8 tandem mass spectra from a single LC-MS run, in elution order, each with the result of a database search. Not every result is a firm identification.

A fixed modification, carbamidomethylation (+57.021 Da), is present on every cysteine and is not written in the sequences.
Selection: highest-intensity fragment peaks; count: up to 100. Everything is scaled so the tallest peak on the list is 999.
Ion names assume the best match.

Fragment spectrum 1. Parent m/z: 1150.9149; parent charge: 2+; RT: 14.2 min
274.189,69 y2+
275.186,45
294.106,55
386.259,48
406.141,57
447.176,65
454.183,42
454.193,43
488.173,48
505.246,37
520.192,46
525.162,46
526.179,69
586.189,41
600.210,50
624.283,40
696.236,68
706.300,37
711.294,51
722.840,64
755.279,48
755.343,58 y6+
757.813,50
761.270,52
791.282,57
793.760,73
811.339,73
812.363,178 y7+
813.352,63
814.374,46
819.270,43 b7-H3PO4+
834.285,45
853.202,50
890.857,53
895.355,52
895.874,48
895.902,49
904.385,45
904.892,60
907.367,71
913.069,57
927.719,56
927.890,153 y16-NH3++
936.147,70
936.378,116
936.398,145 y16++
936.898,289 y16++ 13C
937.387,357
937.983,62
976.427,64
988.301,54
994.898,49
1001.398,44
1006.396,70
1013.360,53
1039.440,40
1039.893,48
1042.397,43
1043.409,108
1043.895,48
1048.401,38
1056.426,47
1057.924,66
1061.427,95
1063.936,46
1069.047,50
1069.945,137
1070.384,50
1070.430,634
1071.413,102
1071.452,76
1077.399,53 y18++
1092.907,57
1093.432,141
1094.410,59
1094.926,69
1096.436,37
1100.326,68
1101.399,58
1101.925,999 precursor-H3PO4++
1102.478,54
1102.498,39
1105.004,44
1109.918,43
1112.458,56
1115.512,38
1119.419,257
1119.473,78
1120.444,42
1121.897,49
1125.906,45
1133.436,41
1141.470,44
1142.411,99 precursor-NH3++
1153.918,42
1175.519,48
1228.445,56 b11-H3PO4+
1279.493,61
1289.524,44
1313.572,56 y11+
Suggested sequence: M[+15.9949]S[+79.9663]DPNM[+15.9949]EANSHYGHNDDVR (confidence 90%)
Calculated mass: 2299.8260 Da | Share of listed intensity explained: 27%

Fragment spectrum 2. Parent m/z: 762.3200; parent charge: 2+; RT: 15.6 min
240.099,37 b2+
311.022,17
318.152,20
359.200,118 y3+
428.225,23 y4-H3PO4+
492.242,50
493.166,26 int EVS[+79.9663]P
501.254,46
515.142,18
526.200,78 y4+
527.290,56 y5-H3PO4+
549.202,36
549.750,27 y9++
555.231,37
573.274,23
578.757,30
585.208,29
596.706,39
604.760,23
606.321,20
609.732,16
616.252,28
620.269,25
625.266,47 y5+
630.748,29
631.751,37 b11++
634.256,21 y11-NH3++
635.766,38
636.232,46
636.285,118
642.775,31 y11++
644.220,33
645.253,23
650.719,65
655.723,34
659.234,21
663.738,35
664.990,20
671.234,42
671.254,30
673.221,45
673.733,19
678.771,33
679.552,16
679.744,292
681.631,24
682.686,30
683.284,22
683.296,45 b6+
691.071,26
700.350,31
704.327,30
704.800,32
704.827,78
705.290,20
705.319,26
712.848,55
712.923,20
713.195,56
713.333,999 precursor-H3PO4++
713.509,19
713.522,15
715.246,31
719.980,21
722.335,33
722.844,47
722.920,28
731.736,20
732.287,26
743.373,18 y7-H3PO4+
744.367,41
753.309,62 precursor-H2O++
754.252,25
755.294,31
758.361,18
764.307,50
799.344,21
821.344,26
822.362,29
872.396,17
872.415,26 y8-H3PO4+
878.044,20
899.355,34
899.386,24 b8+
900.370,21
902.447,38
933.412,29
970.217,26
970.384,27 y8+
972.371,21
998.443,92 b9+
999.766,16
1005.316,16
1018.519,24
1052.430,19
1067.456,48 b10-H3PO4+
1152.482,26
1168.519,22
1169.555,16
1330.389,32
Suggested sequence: [-17.0265]-QQADKESEVS[+79.9663]PSR (confidence 98%)
Calculated mass: 1522.6301 Da | Share of listed intensity explained: 40%

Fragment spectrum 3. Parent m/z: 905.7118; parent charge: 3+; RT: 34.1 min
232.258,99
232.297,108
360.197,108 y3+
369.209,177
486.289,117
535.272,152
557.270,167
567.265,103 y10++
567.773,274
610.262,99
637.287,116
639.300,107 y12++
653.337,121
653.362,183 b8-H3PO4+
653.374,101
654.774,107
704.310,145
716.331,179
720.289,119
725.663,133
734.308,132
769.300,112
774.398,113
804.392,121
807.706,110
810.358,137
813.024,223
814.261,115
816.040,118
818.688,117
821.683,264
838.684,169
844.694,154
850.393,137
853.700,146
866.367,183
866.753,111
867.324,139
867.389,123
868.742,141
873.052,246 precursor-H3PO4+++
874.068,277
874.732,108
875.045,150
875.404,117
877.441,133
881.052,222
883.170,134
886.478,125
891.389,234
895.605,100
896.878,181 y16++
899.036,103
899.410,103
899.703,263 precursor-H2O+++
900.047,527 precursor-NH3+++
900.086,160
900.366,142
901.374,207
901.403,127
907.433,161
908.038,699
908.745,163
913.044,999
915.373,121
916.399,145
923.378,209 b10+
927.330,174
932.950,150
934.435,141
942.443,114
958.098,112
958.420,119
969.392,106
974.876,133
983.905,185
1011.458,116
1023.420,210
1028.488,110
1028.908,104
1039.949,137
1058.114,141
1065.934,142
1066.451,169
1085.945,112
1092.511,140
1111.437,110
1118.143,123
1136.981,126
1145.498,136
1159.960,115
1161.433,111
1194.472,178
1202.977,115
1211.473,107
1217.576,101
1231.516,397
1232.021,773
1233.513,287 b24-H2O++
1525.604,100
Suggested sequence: ATGS[+79.9663]AGLLGDPECEGSPPEHSPEQGR (confidence 45%); alternatively AT[+79.9663]GSAGLLGDPECEGSPPEHSPEQGR (confidence 15%); alternatively other (confidence 40%)
The doubt is over which residue is modified.

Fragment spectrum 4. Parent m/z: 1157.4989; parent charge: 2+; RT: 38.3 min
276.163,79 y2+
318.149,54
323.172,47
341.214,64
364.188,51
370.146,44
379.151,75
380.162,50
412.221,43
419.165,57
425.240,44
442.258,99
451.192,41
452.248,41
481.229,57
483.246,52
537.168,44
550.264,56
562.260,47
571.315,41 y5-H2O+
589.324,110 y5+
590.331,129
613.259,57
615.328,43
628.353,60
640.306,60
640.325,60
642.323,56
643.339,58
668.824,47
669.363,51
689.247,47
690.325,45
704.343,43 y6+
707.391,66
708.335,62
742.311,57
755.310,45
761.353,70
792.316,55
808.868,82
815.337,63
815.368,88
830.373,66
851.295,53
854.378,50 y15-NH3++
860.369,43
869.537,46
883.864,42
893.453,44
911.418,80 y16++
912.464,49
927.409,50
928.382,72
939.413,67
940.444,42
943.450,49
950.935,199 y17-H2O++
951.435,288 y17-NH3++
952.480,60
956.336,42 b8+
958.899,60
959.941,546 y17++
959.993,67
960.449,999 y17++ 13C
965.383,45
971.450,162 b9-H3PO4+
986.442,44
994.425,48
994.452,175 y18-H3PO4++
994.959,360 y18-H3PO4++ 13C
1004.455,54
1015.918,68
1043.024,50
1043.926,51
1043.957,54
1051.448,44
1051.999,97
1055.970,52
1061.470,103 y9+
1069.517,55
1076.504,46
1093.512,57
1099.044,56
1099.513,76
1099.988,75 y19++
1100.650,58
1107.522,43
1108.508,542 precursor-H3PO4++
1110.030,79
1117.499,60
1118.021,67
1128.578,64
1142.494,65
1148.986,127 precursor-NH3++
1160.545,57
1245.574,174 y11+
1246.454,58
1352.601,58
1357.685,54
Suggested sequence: DLS[+79.9663]PPDNHLSPQNDDALETR (confidence 99%)
Calculated mass: 2312.9910 Da | Share of listed intensity explained: 47%

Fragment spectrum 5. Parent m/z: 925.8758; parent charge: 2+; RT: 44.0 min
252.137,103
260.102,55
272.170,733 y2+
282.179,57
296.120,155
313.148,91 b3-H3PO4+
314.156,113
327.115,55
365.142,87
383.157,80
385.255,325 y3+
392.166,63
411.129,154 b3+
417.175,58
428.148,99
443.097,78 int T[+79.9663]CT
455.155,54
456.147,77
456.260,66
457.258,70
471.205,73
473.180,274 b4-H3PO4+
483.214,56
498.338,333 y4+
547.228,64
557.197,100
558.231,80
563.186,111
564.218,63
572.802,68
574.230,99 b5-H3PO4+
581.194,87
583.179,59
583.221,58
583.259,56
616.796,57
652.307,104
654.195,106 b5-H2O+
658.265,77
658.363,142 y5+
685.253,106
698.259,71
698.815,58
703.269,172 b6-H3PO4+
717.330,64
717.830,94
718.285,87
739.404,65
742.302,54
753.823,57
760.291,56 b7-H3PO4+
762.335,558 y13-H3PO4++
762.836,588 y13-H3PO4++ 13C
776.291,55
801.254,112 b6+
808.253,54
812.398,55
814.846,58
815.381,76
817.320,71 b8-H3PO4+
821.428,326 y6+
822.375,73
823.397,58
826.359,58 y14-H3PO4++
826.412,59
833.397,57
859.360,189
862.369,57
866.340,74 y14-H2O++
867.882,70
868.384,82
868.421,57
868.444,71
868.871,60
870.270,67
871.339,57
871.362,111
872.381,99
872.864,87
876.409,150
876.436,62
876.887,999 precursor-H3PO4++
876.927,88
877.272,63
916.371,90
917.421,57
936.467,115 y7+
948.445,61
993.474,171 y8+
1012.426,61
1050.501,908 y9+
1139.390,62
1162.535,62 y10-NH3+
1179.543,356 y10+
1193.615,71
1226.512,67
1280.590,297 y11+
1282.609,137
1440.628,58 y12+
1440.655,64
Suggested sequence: TQT[+79.9663]CTEGGDYCLIPR (confidence 85%); alternatively T[+79.9663]QTCTEGGDYCLIPR (confidence 15%)
The doubt is over which residue is modified.
Calculated mass: 1849.7376 Da | Share of listed intensity explained: 57%

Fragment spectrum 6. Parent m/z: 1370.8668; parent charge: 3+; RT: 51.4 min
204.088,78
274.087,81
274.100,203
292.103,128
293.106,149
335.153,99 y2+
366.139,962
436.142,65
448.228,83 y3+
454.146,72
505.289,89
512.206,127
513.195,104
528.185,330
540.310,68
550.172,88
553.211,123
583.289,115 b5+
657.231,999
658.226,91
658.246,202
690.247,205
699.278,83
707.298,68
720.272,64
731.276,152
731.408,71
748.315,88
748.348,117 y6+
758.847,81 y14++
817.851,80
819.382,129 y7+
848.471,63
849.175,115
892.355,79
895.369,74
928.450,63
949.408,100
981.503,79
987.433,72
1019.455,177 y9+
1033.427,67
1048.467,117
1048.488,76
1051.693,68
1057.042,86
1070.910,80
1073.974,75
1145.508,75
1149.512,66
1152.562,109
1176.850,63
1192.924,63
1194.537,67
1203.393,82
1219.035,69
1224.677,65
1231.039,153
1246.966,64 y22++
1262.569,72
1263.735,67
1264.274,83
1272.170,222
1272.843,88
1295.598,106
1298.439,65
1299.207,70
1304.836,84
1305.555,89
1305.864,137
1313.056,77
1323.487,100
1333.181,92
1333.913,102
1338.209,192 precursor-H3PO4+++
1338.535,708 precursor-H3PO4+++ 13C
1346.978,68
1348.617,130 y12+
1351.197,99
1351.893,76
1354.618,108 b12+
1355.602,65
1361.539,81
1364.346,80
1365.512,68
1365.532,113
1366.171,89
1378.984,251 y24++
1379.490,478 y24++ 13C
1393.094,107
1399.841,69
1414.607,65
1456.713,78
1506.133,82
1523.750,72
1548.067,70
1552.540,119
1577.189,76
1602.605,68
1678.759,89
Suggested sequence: EAPERPSLEDTEPS[+79.9663]DS[+79.9663]GDEMM[+15.9949]DPASLEAEADQGLCR (confidence 35%); alternatively EAPERPSLEDTEPS[+79.9663]DS[+79.9663]GDEM[+15.9949]MDPASLEAEADQGLCR (confidence 30%); alternatively EAPERPS[+79.9663]LEDTEPSDS[+79.9663]GDEMM[+15.9949]DPASLEAEADQGLCR (confidence 5%); alternatively EAPERPS[+79.9663]LEDTEPS[+79.9663]DSGDEMM[+15.9949]DPASLEAEADQGLCR (confidence 5%); alternatively other (confidence 25%)
The doubt is over which residue is modified.

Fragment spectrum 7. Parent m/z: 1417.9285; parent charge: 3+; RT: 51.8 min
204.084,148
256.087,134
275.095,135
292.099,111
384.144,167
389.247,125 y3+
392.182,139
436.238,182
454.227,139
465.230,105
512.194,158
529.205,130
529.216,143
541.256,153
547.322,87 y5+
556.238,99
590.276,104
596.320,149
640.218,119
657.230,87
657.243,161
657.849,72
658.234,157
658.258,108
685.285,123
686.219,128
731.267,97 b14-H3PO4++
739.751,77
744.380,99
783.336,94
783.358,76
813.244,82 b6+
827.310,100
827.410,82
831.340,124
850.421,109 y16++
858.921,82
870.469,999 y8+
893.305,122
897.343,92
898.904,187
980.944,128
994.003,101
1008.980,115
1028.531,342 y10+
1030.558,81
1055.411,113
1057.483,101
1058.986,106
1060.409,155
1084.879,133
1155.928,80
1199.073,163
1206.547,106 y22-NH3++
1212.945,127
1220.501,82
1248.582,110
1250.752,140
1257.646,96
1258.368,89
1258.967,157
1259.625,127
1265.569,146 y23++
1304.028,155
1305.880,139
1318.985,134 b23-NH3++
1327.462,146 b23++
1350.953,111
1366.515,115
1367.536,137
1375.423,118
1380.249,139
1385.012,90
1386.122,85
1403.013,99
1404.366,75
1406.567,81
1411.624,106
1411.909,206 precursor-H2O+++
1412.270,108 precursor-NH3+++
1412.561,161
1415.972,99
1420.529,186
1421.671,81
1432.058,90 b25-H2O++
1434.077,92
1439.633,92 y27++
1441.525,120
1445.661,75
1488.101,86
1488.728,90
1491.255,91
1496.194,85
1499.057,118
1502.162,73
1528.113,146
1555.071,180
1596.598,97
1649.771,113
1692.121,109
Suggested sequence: HTS[+79.9663]DYEDTDTEGGAYTDQELDETLNDEVGTPPESAITR (confidence 30%); alternatively HTSDY[+79.9663]EDTDTEGGAYTDQELDETLNDEVGTPPESAITR (confidence 15%); alternatively HT[+79.9663]SDYEDTDTEGGAYTDQELDETLNDEVGTPPESAITR (confidence 15%); alternatively other (confidence 40%)
The doubt is over which residue is modified.

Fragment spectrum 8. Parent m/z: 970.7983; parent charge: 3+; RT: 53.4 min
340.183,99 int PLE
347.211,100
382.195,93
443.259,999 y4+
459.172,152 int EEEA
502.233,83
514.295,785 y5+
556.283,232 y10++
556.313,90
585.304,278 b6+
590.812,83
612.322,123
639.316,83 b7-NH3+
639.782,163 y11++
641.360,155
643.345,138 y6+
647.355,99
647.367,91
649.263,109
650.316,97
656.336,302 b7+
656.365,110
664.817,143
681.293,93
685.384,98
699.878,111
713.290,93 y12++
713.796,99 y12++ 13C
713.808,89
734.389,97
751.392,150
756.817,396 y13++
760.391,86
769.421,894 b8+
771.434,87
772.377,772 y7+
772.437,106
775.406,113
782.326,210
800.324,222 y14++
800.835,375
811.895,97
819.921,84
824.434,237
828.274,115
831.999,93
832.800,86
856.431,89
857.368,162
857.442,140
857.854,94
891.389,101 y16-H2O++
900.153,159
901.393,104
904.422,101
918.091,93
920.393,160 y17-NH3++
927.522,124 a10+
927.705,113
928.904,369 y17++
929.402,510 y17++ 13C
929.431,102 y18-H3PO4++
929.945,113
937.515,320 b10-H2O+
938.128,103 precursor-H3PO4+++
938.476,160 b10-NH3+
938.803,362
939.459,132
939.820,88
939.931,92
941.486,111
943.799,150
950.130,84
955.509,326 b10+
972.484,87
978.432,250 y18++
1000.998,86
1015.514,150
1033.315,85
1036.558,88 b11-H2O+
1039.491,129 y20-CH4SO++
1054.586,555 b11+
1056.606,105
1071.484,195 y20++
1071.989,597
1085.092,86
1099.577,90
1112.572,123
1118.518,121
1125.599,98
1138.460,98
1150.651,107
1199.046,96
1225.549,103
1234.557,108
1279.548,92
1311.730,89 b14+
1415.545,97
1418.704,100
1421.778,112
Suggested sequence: LSAQGQAISVVGSLSSM[+15.9949]S[+79.9663]PLEEEAPQAK (confidence 90%); alternatively LSAQGQAISVVGSLSS[+79.9663]M[+15.9949]SPLEEEAPQAK (confidence 5%)
The doubt is over which residue is modified.
Calculated mass: 2909.3729 Da | Share of listed intensity explained: 52%

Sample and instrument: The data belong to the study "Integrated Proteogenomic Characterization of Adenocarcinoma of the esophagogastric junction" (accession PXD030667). Sample origin: Homo sapiens. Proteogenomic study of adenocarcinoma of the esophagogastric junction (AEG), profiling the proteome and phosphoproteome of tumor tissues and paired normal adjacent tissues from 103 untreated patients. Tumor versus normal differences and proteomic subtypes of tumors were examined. Peptides were produced with trypsin as the protease. Spectrometer: autoflex.